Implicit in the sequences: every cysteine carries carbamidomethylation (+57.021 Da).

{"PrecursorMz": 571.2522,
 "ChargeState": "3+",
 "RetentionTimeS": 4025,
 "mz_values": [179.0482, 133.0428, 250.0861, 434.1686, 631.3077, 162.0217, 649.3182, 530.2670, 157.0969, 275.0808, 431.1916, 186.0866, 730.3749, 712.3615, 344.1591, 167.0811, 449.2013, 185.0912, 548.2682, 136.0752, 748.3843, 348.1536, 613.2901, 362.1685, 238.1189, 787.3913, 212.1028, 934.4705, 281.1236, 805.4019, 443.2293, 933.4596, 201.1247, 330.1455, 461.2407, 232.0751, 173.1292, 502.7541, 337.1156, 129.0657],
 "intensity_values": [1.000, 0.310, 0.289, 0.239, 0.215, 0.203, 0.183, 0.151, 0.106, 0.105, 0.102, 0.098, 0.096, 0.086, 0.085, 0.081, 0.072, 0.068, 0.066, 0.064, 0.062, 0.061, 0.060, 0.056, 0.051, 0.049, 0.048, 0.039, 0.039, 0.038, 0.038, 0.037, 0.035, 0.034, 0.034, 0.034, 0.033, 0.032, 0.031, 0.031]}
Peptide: SPYTVTVGQACNPSAC - confident, 99%
Mods: only the fixed ones | Molecular formula: C70H110N20O26S2 | Monoisotopic mass: 1710.7342 Da | Intensity explained: 83% | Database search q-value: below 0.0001 | Neutral mass: 1710.735 Da | Specificity: one end was not made by the enzyme | Order not shown by the fragments: S1-P2, A10-N12
Identified fragments: 179.0482 y1, 250.0861 y2, 337.1156 y3, 434.1686 y4, 185.0912 b2, 348.1536 b3, 449.2013 b4, 548.2682 b5, 649.3182 b6, 748.3843 b7, 805.4019 b8, 933.4596 b9, 232.0751 y2-H2O, 167.0811 b2-H2O, 330.1455 b3-H2O, 431.1916 b4-H2O, 631.3077 b6-H2O, 730.3749 b7-H2O, 787.3913 b8-H2O, 157.0969 a2, 186.0866 GQ internal, 212.1028 NP internal, 275.0808 CN internal, 344.1591 PYT-H2O internal, 362.1685 PYT internal, 461.2407 PYTV internal, 133.0428 imm(C(cam)), 136.0752 imm(Y), 934.4705 b9 13C

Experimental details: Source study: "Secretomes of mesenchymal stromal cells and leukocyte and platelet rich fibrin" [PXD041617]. The analysed material came from Homo sapiens. Recorded for this sample: material: L-PRF conditioned medium; extract: conditioned medium, 3 kDa ultrafiltration. The protease here was trypsin. These are HCD spectra acquired on LTQ Orbitrap Elite.